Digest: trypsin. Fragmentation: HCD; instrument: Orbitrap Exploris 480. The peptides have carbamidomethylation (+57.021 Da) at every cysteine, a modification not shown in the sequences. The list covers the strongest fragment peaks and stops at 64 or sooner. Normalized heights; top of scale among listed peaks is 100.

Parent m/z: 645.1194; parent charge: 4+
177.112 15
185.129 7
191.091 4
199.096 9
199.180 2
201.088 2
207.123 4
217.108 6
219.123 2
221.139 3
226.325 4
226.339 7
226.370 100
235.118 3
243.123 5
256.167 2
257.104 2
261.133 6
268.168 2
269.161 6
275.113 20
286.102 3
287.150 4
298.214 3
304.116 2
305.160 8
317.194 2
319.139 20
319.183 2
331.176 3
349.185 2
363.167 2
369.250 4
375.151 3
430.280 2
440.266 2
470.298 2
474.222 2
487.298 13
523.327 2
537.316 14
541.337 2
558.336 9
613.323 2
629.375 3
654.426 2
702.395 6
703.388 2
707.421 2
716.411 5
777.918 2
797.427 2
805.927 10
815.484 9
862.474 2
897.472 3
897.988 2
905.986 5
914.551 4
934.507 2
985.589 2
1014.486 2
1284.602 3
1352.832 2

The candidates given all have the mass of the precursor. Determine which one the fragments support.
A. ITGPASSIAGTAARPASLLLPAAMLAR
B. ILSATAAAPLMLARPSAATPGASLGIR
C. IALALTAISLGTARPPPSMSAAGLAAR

Choice C, IALALTAISLGTARPPPSMSAAGLAAR. Matched ions (b and y): 0 for A, 0 for B and 15 for C.

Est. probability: 99%
Ions assigned: 185.129 is b2+, 256.167 is int(ALA), 298.214 is b3+, 317.194 is y3+, 369.250 is b4+, 430.280 is y4+, 487.298 is y5+, 558.336 is y6+, 613.323 is y13++, 629.375 is y7+, 654.426 is b7+, 716.411 is y8+, 805.927 is y17++, 862.474 is y18++, 897.472 is y19-NH3++, 905.986 is y19++, 1352.832 is b14+